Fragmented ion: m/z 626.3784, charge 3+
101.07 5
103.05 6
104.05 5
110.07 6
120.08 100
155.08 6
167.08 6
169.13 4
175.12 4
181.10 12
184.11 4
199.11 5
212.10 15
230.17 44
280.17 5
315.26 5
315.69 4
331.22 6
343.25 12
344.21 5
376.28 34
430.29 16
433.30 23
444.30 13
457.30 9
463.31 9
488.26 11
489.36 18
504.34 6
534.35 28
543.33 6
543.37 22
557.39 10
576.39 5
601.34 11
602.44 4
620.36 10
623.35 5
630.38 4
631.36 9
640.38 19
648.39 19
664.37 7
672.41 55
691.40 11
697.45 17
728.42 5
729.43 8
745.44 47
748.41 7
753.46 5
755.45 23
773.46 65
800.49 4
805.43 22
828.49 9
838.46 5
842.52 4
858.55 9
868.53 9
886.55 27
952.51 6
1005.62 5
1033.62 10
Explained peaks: imm(F) (120.08); internal PN-CO (184.11); internal PN (212.10); tag ion (230.17); a1 (315.26); y4-H2O++ (315.69); b1 (343.25); y1 (376.28); y2 (433.30); b2 (444.30); y3 (534.35); b3 (557.39); y4-H2O (630.38); y4-NH3 (631.36); y4 (648.39); b4 (672.41); y5-NH3 (728.42); y5 (745.44); b5-H2O (755.45); b5 (773.46); a6 (858.55); b6-H2O (868.53); b6 (886.55); a7 (1005.62); b7 (1033.62)
Proposed peptide: (+229.16)-LTLDTIFVPNTGK(+229.16) (prob. 99%)
Modifications: a TMT 6/10/11-plex tag on the N-terminus and a TMT 6/10/11-plex tag on K13
Elemental formula: C81[13C]8H147N17[15N]2O24
Calculated mass: 1876.1075 Da
Share of listed intensity explained: 64%
Species: Mus musculus
Precursor neutral mass: 1876.113 Da
Residues the ladder does not order: none

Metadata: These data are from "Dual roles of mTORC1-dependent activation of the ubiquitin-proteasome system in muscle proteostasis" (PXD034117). The sample is from Mus musculus. The sample: material: skeletal muscle. Digested with trypsin. MS/MS acquired on Q Exactive HF.